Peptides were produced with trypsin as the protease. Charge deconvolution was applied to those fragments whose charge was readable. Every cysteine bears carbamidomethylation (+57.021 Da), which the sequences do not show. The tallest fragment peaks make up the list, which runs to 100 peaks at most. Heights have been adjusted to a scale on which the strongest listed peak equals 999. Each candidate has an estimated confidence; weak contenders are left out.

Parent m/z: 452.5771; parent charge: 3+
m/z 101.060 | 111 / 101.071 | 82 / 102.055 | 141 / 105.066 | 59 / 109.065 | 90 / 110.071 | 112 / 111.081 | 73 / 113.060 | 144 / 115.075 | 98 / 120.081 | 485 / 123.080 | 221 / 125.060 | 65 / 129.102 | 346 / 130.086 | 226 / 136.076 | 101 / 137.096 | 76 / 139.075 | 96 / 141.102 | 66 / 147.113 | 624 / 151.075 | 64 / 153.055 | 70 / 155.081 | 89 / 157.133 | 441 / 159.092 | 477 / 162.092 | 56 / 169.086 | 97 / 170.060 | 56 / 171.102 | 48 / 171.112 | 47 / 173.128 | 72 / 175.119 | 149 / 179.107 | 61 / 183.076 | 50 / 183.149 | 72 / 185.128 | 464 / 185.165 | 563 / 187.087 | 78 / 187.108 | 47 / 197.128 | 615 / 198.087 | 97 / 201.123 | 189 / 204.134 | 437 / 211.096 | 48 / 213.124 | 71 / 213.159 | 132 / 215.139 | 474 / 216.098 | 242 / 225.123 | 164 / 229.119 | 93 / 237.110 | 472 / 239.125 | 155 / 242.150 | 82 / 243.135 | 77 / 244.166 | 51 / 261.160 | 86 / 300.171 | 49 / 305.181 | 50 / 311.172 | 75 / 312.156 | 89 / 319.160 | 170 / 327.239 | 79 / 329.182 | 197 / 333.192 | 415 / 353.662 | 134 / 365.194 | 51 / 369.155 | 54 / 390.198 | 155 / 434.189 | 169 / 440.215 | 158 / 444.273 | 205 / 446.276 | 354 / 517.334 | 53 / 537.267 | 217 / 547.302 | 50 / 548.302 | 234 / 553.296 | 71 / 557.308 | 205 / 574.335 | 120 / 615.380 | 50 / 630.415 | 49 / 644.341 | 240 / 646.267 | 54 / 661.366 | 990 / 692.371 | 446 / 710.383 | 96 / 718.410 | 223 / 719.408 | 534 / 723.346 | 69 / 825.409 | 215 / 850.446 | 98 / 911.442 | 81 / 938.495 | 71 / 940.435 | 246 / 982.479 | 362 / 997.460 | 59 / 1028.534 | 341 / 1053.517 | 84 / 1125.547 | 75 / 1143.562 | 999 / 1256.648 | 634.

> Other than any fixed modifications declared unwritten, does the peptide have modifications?
Yes, the peptide is modified: deamidation on N10.

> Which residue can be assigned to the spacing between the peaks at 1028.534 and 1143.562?
The two peaks differ by 115.028; this matches aspartate (D), residue mass 115.027.

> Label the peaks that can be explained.
147.113 y1 +K; 204.134 y2 +G; 319.160 y3 +N[+0.9840]; 434.189 y4 +D; 646.267 y6 +PD; 1028.534 y9 +LLR; 1143.562 y10 +D; 1256.648 y11 +L; 213.159 b2 +VL; 129.102 y1-18; 130.086 y1-17; 187.108 y2-17; 1125.547 y10-18; 185.165 a2

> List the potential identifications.
VLDLLRPDDN[+0.9840]GK
Posterior probability: 99%
Other candidates: none close

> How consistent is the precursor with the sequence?
Taking 452.5770 as the calculated m/z, the error equals +0.2 ppm.

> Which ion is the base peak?
For m/z 1143.562, the assignment is y10: the last 10 residues (DLLRPDDNGK), charge 1+.

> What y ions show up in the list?
y1, y2, y3, y4, y6, y9, y10 and y11.

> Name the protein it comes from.
Splicing factor 3B subunit 3-like (LOC104243777, A0A1U7Y2G3, Nicotiana sylvestris), residues 37 to 48; it is shared, with other genes numbering 1.